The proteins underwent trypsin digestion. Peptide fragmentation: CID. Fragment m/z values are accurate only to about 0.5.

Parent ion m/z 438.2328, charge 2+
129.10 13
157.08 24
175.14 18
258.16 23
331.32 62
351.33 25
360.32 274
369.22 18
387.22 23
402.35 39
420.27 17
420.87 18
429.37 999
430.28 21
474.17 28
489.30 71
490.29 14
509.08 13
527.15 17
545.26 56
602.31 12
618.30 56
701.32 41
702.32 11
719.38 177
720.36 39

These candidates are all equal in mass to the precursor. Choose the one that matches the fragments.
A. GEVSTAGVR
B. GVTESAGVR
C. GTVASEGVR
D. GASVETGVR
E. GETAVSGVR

B, i.e. GVTESAGVR. Matching b and y ions: 7 for A, 14 for B, 7 for C, 6 for D and 5 for E.

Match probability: 99%
Ions assigned: 129.10 (a2), 175.14 (y1), 258.16 (b3), 331.32 (y3), 360.32 (y7 2+), 369.22 (b4-H2O), 387.22 (b4), 402.35 (y4), 429.37 (prec-H2O 2+), 474.17 (b5), 489.30 (y5), 490.29 (y5 iso1), 545.26 (b6), 602.31 (b7), 618.30 (y6), 719.38 (y7), 720.36 (y7 iso1)